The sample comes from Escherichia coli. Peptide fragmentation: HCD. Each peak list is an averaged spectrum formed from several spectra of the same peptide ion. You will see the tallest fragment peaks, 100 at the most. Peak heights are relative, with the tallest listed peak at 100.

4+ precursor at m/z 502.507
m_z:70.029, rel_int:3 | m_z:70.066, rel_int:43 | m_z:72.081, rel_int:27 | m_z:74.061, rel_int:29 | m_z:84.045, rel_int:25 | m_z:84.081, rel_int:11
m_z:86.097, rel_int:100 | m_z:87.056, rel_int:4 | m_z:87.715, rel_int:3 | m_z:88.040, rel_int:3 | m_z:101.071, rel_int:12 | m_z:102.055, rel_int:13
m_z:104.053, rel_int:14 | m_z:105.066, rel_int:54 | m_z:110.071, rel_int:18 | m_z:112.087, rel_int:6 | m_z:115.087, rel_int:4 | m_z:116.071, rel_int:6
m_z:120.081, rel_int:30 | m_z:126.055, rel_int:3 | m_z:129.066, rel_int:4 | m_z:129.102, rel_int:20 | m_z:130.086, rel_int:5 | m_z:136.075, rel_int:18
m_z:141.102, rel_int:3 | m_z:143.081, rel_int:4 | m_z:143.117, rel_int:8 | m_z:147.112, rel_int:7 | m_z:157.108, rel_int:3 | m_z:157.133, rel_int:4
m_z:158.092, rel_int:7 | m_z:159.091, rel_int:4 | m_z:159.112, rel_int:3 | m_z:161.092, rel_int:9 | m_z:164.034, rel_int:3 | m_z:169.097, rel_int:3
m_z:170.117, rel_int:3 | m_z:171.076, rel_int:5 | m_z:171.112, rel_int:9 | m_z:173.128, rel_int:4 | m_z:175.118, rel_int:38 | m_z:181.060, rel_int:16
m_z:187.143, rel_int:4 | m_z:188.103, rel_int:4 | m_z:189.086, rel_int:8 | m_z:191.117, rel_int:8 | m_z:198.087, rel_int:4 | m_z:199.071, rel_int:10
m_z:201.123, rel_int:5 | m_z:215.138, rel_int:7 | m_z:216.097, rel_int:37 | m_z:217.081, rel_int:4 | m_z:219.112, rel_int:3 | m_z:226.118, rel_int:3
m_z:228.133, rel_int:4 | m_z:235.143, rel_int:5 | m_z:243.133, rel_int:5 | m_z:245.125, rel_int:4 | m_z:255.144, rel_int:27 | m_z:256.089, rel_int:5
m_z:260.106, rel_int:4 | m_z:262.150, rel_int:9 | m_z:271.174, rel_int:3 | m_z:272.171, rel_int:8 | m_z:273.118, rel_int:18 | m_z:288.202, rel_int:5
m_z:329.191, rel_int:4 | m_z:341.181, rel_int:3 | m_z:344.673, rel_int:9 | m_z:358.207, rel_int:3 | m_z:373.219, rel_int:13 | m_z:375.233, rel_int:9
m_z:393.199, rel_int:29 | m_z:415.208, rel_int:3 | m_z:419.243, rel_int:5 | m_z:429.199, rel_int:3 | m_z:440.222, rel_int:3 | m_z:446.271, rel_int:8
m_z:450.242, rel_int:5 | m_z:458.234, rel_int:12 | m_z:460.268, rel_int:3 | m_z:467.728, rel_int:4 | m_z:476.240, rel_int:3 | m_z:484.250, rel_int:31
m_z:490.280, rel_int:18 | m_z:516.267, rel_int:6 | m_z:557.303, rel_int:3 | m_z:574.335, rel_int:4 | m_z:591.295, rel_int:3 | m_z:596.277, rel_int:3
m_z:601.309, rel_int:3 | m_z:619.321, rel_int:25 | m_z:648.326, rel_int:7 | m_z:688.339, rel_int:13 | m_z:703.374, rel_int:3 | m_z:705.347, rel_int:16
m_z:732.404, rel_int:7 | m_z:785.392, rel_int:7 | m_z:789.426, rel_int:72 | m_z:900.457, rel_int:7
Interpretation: TSEGFFRTHAGIEQAISR [good]
PTMs: none
Formula: C87H135N27O28
Matched intensity: 31%
Taxon: Escherichia coli
Order not fixed by the main ion series: T1-S2, E3-G11, E13-Q14
Labelled peaks:
y1: 175.118
y2: 262.150
y3: 375.233
y4: 446.271
y6: 703.374
b2: 189.086
b11++: 596.277
y1-H2O: 157.108
y1-NH3: 158.092
y2-NH3: 245.125
y3-NH3: 358.207
y5-NH3: 557.303
b2-H2O: 171.076
a1: 74.061
a2: 161.092
imm E-H2O: 84.045
imm L/I: 86.097
imm Q: 101.071
imm E: 102.055
imm H: 110.071
imm R-NH3: 112.087
imm F: 120.081